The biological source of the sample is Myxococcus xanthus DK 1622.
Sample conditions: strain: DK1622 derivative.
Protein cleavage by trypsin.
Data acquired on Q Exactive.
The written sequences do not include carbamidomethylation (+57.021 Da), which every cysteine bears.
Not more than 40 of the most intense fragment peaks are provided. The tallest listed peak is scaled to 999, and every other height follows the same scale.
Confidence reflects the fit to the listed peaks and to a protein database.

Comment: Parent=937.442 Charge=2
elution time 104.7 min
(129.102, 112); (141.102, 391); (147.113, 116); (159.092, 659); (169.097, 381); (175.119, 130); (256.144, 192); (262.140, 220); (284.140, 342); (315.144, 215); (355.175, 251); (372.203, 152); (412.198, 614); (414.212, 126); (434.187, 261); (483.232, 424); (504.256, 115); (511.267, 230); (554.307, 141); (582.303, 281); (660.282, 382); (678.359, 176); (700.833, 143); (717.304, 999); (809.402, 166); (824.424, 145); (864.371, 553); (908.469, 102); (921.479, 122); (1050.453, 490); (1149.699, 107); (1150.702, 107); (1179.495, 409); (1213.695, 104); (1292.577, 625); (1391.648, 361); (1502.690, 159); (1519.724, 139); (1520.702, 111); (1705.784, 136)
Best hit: APWQVLEWFGPEGDDK
Match confidence: confident, 99%
PTMs: none
Theoretical neutral mass: 1872.8683 Da
Intensity explained: 86%
Fragment assignments:
(129.102, 112) "y1-H2O"; (141.102, 391) "a2"; (147.113, 116) "y1"; (159.092, 659) "imm(W)"; (169.097, 381) "b2"; (175.119, 130) "n/a"; (256.144, 192) "internal-PW-CO"; (262.140, 220) "y2"; (284.140, 342) "internal-PW"; (315.144, 215) "internal-WQ"; (355.175, 251) "b3"; (372.203, 152) "n/a"; (412.198, 614) "internal-PWQ"; (414.212, 126) "internal-WQV"; (434.187, 261) "y4"; (483.232, 424) "b4"; (504.256, 115) "n/a"; (511.267, 230) "internal-PWQV"; (554.307, 141) "a5"; (582.303, 281) "b5"; (660.282, 382) "y6"; (678.359, 176) "b6-NH3"; (700.833, 143) "n/a"; (717.304, 999) "y7"; (809.402, 166) "n/a"; (824.424, 145) "b7"; (864.371, 553) "y8"; (908.469, 102) "n/a"; (921.479, 122) "n/a"; (1050.453, 490) "y9"; (1149.699, 107) "n/a"; (1150.702, 107) "n/a"; (1179.495, 409) "y10"; (1213.695, 104) "n/a"; (1292.577, 625) "y11"; (1391.648, 361) "y12"; (1502.690, 159) "y13-NH3"; (1519.724, 139) "n/a"; (1520.702, 111) "n/a"; (1705.784, 136) "y14"